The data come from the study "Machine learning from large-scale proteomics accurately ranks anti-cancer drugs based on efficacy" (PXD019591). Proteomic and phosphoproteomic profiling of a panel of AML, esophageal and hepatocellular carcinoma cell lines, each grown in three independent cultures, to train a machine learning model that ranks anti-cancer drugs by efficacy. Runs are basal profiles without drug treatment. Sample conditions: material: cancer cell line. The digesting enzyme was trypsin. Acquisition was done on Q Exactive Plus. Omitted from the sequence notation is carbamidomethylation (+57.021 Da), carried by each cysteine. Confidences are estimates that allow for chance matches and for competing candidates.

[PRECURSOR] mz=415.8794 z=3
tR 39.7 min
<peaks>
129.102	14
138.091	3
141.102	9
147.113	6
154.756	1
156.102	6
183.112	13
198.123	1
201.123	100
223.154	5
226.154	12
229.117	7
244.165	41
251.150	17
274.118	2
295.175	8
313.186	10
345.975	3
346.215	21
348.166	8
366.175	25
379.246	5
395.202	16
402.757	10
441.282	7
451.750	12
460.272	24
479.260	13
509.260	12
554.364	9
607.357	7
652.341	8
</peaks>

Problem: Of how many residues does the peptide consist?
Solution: 10 residues in total.

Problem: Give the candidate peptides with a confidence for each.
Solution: {"DLDLHLKS(+79.97)PK": "99%"}

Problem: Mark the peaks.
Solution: [(129.102, "y1-H2O"), (147.113, "y1"), (201.123, "a2"), (223.154, "internal LH-CO"), (226.154, "y2-H2O"), (229.117, "b2"), (244.165, "y2"), (251.150, "internal LH"), (313.186, "y3-H3PO4"), (346.215, "y6-H3PO4 2+"), (366.175, "internal DLH"), (379.246, "internal HLK"), (395.202, "y6 2+"), (402.757, "y7-H3PO4 2+"), (441.282, "y4-H3PO4"), (451.750, "y7 2+"), (460.272, "y8-H3PO4 2+"), (479.260, "internal LDLH"), (509.260, "y8 2+"), (554.364, "y5-H3PO4"), (652.341, "y5")]

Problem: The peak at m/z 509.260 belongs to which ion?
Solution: The peak at m/z 509.260 comes from y8 2+, that is, the last 8 residues (DLHLKSPK), charge 2+.

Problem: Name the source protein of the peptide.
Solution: Neuroblast differentiation-associated protein AHNAK (AHNAK, Q09666), residues 2390 to 2399.

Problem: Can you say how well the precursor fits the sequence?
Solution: The error is -0.2 ppm, given a calculated m/z of 415.8795.

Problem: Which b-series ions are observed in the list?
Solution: b2.